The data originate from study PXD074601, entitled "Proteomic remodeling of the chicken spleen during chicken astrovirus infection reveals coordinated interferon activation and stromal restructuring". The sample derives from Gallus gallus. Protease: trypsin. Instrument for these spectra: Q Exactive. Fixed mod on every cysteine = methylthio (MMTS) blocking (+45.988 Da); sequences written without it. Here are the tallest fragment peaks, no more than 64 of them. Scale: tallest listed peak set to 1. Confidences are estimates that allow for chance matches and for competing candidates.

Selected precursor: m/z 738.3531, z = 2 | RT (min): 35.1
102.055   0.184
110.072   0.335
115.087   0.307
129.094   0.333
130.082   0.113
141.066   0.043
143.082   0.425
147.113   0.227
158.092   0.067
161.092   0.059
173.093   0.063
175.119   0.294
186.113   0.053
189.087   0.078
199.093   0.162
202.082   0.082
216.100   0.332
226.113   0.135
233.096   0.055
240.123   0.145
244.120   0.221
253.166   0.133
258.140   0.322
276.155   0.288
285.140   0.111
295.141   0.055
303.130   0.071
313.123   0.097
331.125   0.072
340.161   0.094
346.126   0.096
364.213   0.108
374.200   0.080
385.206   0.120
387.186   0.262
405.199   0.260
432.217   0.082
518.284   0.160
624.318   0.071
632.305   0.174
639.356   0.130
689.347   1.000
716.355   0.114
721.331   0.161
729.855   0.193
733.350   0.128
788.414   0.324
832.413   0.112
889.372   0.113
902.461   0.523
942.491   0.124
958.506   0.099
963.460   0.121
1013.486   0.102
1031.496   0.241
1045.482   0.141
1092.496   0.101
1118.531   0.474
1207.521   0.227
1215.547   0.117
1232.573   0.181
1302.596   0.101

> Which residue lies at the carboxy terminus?
Lysine (K)

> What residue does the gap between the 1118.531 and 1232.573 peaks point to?
Taking the difference yields 114.042, in agreement with asparagine (N), residue mass 114.043.

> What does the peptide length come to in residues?
14 residues.

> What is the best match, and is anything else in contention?
AATNSENVGNIEEK, 99%

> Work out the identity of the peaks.
102.055 imm E, 115.087 a(2), 143.082 b(2), 147.113 y(1), 173.093 internal AT, 202.082 internal NS, 276.155 y(2), 303.130 internal TNS, 331.125 internal NSE, 340.161 b(4)-H2O, 387.186 y(3)-H2O, 405.199 y(3), 518.284 y(4), 689.347 y(6), 788.414 y(7), 902.461 y(8), 1013.486 y(9)-H2O, 1031.496 y(9), 1118.531 y(10), 1215.547 y(11)-NH3, 1232.573 y(11)

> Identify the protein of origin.
Laminin subunit beta-1 (LAMB1, A0A8V0Y380), residues 1661 to 1674.

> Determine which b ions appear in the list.
b2.

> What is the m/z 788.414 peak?
The ion at m/z 788.414 is y(7), corresponding to the last 7 residues (VGNIEEK), charge 1+.

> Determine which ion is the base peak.
Peak at m/z 689.347, assigned y(6): the last 6 residues (GNIEEK), charge 1+.